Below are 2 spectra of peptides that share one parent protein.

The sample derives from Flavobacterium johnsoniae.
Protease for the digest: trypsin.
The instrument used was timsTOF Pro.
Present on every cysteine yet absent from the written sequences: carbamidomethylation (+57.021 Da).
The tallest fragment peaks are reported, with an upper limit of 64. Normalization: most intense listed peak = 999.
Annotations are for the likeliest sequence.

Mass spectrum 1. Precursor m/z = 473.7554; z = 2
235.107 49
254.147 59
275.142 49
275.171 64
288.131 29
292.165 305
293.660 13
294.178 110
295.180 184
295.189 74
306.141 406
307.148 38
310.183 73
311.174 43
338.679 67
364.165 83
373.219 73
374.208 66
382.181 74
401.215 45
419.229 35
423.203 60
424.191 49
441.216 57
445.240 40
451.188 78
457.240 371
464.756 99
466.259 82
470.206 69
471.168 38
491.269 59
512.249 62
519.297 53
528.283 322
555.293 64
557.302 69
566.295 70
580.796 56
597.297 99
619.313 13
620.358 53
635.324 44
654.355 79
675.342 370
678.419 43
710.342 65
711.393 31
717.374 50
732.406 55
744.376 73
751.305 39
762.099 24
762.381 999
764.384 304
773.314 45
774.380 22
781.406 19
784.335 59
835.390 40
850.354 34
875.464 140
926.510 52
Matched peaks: 762.381 y6; 457.240 y3; 675.342 y5; 528.283 y4; 292.165 int(YK); 764.384 b7-NH3; 875.464 y7; 294.178 y2; 464.756 precursor-H2O++; 744.376 y6-H2O; 254.147 b3-H2O; 235.107 int(SF); 401.215 b4-H2O; 635.324 b6-H2O; 419.229 b4
First choice: ALSFAYKF
Est. probability: 0.99
Competing matches: none

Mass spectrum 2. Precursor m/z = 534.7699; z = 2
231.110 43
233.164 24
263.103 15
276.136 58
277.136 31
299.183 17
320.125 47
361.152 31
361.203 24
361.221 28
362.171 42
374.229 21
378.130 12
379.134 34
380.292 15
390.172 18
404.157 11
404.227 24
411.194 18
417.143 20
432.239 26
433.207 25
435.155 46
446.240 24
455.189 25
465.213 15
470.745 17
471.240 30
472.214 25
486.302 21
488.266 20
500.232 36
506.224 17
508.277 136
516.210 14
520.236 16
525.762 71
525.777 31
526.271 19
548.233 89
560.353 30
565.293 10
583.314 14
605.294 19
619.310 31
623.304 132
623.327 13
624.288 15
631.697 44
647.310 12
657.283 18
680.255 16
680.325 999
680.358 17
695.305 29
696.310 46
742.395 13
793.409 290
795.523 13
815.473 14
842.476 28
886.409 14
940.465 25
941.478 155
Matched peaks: 680.325 y6; 793.409 y7; 508.277 y4; 623.304 y5; 525.762 precursor-H2O++; 276.136 b3; 320.125 int(GDF); 362.171 int(FDV); 433.207 int(FLGD); 446.240 b5; 605.294 y5-H2O; 470.745 y8++; 263.103 int(DF); 378.130 int(DFD)
First choice: GAFLGDFDVK
Est. probability: 0.99
Competing matches: none

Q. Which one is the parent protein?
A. Outer membrane protein beta-barrel domain-containing protein (Fjoh_0125, A5FNR0).

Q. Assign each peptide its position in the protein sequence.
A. GAFLGDFDVK (81-90), ALSFAYKF (187-194).

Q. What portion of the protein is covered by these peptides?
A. The coverage comes to 18 of 194 residues, or 9%.